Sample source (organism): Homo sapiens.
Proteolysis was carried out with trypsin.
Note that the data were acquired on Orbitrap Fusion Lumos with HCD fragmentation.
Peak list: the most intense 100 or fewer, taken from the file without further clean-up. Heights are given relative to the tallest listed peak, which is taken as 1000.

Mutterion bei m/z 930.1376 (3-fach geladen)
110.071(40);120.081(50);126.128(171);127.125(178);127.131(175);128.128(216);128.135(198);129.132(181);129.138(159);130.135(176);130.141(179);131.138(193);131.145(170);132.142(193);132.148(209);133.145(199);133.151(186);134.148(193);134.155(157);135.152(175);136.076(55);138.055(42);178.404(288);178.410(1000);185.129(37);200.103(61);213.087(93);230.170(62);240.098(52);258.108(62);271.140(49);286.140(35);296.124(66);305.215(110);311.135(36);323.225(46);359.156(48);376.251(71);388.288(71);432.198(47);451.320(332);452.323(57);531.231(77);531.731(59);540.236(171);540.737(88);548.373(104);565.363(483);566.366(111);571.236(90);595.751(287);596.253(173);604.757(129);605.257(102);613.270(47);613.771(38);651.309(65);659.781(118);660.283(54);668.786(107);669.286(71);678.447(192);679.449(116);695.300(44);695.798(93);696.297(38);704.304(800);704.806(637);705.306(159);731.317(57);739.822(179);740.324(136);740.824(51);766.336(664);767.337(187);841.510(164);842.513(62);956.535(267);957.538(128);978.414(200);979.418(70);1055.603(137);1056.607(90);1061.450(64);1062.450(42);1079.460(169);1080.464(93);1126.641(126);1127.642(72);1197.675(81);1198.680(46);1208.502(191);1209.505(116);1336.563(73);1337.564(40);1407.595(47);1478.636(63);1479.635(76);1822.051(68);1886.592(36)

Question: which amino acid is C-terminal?
Lysine, K.

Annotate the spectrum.
126.128: tag reporter, 127.125: tag reporter, 127.131: tag reporter, 128.128: tag reporter, 128.135: tag reporter, 129.132: tag reporter, 129.138: tag reporter, 130.135: tag reporter, 130.141: tag reporter, 131.138: tag reporter, 131.145: tag reporter, 132.142: tag reporter, 132.148: tag reporter, 133.145: tag reporter, 133.151: tag reporter, 134.148: tag reporter, 134.155: tag reporter, 135.152: tag reporter, 136.076: imm Y, 271.140: QAA internal, 286.140: AVD internal, 305.215: tag ion, 359.156: TEQ internal, 376.251: b1, 451.320: y1, 452.323: y1+i, 565.363: y2, 566.366: y2+i, 571.236: PDTEQ internal, 651.309: b3, 678.447: y3, 679.449: y3+i, 766.336: b4, 767.337: b4+i, 841.510: y4, 842.513: y4+i, 956.535: y5, 957.538: y5+i, 978.414: b6, 979.418: b6+i, 1055.603: y6, 1056.607: y6+i, 1061.450: b7-H2O, 1062.450: b7-H2O+i, 1079.460: b7, 1080.464: b7+i, 1126.641: y7, 1127.642: y7+i, 1197.675: y8, 1198.680: y8+i, 1208.502: b8, 1209.505: b8+i, 1336.563: b9, 1337.564: b9+i, 1407.595: b10, 1478.636: b11, 1479.635: b11+i

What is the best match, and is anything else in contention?
(+304.21)-AC(+57.02)DDPDTEQAALAAVDYINK(+304.21), confident, 99%

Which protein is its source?
Alpha-2-HS-glycoprotein (AHSG, P12763, Bos taurus), residues 31 to 50.